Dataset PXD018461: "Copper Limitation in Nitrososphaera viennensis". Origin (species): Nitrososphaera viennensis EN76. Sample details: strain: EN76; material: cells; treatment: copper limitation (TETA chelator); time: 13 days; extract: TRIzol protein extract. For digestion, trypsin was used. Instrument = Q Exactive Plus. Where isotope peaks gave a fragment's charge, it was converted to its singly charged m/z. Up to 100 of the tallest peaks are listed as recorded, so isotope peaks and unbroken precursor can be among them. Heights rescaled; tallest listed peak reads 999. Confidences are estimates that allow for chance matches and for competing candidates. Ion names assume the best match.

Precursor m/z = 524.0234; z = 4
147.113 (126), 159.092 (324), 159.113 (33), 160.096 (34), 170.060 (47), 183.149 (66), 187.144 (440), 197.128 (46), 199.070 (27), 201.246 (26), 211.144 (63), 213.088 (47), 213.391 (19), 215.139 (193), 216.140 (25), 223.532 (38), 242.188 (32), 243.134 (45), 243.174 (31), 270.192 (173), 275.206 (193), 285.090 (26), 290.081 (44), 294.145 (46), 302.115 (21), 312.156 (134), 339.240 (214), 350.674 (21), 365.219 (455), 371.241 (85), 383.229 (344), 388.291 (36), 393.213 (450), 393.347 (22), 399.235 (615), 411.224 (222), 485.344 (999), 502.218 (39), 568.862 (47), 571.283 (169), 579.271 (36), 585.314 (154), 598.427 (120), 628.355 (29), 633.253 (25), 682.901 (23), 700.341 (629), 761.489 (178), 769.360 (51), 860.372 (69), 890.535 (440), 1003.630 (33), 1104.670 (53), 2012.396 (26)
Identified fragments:
- y1, 147.11
- immonium W, 159.09
- immonium W 13C, 160.10
- int(IP-CO), 183.15
- int(TI-CO), 187.14
- int(TI-H2O), 197.13
- int(IP), 211.14
- int(TI), 215.14
- int(TI) 13C, 216.14
- int(LK), 242.19
- int(LE), 243.13
- y4++, 243.17
- b2, 270.19
- y2, 275.21
- int(C(cam)E), 290.08
- int(WD), 302.12
- int(PLK), 339.24
- b5++, 350.67
- a3, 371.24
- y3, 388.29
- b3, 399.24
- y4, 485.34
- b4, 585.31
- y5, 598.43
- b5, 700.34
- y6, 761.49
- b6, 860.37
- y7, 890.54
- y9, 1104.67
Assignment: RLEWDC(cam)ETIEYIPLKK
Confidence in the match: 99%
Modifications: carbamidomethylation on C6
Chemical formula: C95H149N23O28S
Calculated monoisotopic mass: 2092.0663 Da
Intensity explained: 69%
Backbone bonds with an ion: 13 of 15
Protein match: Putative polyketide cyclase/dehydrase (NVIE_027600, A0A060HUD3)
Organism: Nitrososphaera viennensis
Measured neutral mass: 2092.064 Da